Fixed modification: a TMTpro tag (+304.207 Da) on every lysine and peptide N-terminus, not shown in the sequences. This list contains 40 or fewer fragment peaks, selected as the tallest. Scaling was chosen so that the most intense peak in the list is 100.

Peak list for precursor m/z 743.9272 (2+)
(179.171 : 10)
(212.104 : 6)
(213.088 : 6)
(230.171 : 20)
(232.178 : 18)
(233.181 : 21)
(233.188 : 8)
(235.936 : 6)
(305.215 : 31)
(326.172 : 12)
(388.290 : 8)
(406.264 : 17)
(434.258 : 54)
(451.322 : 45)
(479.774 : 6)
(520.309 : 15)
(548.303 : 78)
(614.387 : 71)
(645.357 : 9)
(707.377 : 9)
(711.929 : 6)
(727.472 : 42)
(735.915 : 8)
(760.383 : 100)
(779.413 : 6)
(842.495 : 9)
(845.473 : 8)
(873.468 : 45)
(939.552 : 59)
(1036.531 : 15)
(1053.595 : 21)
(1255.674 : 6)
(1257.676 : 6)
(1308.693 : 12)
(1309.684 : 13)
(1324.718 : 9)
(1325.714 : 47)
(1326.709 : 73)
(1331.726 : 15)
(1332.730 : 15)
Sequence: ENPDIYK, 99%
Calculated monoisotopic mass: 1485.8324 Da
Bond coverage: 6 of 6
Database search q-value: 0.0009
Organism: Mus musculus
Observed mass: 1485.840 Da
Ions assigned: int NP (212.10), int PD (213.09), intact tag (305.22), int PDI (326.17), a1 (406.26), b1 (434.26), y1 (451.32), a2 (520.31), b2 (548.30), y2 (614.39), b3 (645.36), y3 (727.47), b4 (760.38), y4 (842.50), a5 (845.47), b5 (873.47), y5 (939.55), b6 (1036.53), y6 (1053.60)

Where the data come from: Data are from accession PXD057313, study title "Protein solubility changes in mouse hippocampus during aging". The sample is from Mus musculus. The sample: run type: fraction series; material: hippocampus; fraction: 34. The enzyme used for digestion was trypsin. Fragmentation: HCD; instrument: Orbitrap Exploris 480.